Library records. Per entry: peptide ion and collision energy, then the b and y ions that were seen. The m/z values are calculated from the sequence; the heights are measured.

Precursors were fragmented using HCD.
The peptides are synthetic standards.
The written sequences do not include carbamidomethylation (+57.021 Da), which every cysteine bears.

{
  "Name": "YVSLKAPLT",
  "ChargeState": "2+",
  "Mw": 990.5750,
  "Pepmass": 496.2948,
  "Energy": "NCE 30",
  "moz": [120.066, 233.150, 263.139, 330.202, 350.171, 380.224, 401.239, 463.255, 529.334, 591.350, 642.419, 662.387, 759.440, 872.524],
  "relInt": [999, 150, 70, 969, 559, 130, 500, 100, 539, 50, 929, 370, 130, 180],
  "annotation": ["y1", "y2", "b2", "y3", "b3", "b7++", "y4", "b4", "y5", "b5", "y6", "b6", "b7", "b8"]
}

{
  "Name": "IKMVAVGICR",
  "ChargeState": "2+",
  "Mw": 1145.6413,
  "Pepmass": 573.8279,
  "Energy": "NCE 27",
  "moz": [175.119, 242.186, 335.150, 373.227, 448.234, 472.295, 505.255, 517.286, 543.332, 604.324, 642.401, 675.361, 774.429, 905.470, 1033.565],
  "relInt": [30, 280, 20, 150, 20, 70, 220, 330, 60, 190, 80, 420, 390, 999, 20],
  "annotation": ["y1", "b2", "y2", "b3", "y3", "b4", "y4", "y9++", "b5", "y5", "b6", "y6", "y7", "y8", "y9"]
}

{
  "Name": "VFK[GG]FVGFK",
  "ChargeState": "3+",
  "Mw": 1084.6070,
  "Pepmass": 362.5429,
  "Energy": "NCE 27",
  "moz": [147.113, 247.144, 294.181, 351.203, 420.242, 450.271, 489.282, 493.777, 597.340, 636.350],
  "relInt": [470, 260, 280, 999, 110, 490, 170, 120, 689, 100],
  "annotation": ["y1", "b2", "y2", "y3", "y6++", "y4", "b3", "y7++", "y5", "b4"]
}

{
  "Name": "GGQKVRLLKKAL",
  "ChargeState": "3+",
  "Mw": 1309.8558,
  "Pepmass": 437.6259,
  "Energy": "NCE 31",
  "moz": [115.050, 132.102, 203.139, 243.109, 313.690, 331.234, 343.252, 371.204, 421.303, 426.774, 459.329, 470.272, 470.837, 490.822, 534.884, 554.869, 572.413, 590.388, 598.914, 627.424, 685.497, 852.541, 980.636],
  "relInt": [349, 662, 397, 144, 229, 193, 24, 24, 181, 60, 144, 72, 590, 373, 999, 554, 36, 662, 229, 36, 36, 120, 193],
  "annotation": ["b2", "y1", "y2", "b3", "b6++", "y3", "y6++", "b4", "y7++", "b8++", "y4", "b5", "y8++", "b9++", "y9++", "b10++", "y5", "b11++", "y10++", "y11++", "y6", "b8", "b9"]
}

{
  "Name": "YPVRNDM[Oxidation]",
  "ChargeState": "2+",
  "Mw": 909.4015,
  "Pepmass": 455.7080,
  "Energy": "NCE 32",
  "moz": [166.053, 261.123, 281.080, 373.185, 374.176, 516.293, 551.224, 650.293, 745.363, 747.345],
  "relInt": [120, 80, 30, 20, 999, 20, 300, 609, 50, 729],
  "annotation": ["y1", "b2", "y2", "b6++", "y6++", "b4", "y4", "y5", "b6", "y6"]
}

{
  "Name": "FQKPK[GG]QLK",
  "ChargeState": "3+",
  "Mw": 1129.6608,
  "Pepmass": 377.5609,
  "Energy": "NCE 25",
  "moz": [147.113, 260.197, 276.134, 364.227, 372.214, 388.255, 428.274, 436.243, 492.303, 630.393, 727.446],
  "relInt": [140, 50, 200, 270, 80, 30, 999, 20, 250, 30, 539],
  "annotation": ["y1", "y2", "b2", "y5++", "b5++", "y3", "y6++", "b6++", "y7++", "y4", "y5"]
}

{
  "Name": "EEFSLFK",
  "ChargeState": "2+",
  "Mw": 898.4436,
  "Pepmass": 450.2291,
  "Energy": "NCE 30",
  "moz": [147.113, 259.092, 294.181, 321.186, 407.265, 494.297, 641.366, 770.408],
  "relInt": [400, 100, 829, 160, 340, 999, 749, 70],
  "annotation": ["y1", "b2", "y2", "y5++", "y3", "y4", "y5", "y6"]
}

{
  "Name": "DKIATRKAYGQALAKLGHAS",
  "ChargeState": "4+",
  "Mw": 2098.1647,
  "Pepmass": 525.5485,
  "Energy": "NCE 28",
  "moz": [106.050, 177.087, 244.129, 306.677, 314.146, 342.195, 357.213, 371.167, 398.737, 405.888, 407.251, 428.250, 429.567, 434.256, 435.242, 442.769, 472.937, 484.251, 524.301, 526.796, 557.981, 577.009, 581.660, 608.328, 612.346, 616.841, 619.355, 641.702, 643.846, 652.359, 665.381, 683.383, 708.902, 744.420, 796.468, 867.505],
  "relInt": [60, 90, 160, 20, 20, 40, 90, 40, 30, 30, 20, 20, 50, 20, 30, 20, 50, 70, 20, 10, 70, 10, 509, 30, 80, 40, 999, 400, 50, 200, 40, 170, 70, 40, 40, 10],
  "annotation": ["y1", "y2", "b2", "y6++", "y3", "y7++", "b3", "y4", "y8++", "y12+++", "b7++", "b4", "y13+++", "y9++", "b12+++", "b8++", "b13+++", "y5", "b9++", "y11++", "y16+++", "b16+++", "y17+++", "y12++", "y6", "b11++", "y18+++", "b18+++", "y13++", "b12++", "b19+++", "y7", "b13++", "b14++", "y8", "y9"]
}